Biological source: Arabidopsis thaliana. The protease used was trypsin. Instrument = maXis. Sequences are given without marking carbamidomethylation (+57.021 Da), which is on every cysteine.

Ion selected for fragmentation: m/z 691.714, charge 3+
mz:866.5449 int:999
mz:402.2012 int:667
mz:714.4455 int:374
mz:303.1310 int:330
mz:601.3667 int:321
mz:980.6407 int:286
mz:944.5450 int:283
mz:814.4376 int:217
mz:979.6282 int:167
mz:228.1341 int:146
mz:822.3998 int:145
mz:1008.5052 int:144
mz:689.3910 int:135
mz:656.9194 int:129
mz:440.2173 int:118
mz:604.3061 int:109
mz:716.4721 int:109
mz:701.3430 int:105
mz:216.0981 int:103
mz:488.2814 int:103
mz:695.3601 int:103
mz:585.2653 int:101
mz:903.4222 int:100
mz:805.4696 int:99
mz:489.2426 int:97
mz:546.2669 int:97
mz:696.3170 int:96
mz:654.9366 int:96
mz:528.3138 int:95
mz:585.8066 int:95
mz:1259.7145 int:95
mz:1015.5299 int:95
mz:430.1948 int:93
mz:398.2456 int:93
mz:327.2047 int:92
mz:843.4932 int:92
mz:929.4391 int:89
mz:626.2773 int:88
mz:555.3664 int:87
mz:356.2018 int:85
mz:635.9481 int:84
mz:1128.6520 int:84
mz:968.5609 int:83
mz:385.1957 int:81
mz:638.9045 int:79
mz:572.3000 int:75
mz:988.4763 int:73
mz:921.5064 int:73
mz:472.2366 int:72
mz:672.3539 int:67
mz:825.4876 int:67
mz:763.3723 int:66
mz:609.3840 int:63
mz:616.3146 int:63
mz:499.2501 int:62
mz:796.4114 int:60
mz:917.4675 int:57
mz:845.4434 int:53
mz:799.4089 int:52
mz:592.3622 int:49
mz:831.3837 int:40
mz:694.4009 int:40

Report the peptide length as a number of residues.
A total of 19 residues.

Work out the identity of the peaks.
{"488.2814": "y4", "601.3667": "y5", "714.4455": "y6", "843.4932": "y7", "944.5450": "y8", "1128.6520": "y10", "1259.7145": "y11", "228.1341": "b2", "327.2047": "b3", "398.2456": "b4", "572.3000": "b6", "701.3430": "b7", "814.4376": "b8", "825.4876": "y7-H2O", "796.4114": "b8-H2O"}

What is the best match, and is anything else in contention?
  INVASSEIMALTELINNLK: 99%

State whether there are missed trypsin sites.
Zero missed sites.

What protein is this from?
COP1-interactive protein 1 (CIP1, F4JZY1), residues 1253 to 1271; it is shared, with other genes numbering 4.

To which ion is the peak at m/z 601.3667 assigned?
The ion observed at m/z 601.3667 is y5. It represents the last 5 residues (INNLK), charge 1+.

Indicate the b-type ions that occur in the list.
b2, b3, b4, b6, b7 and b8.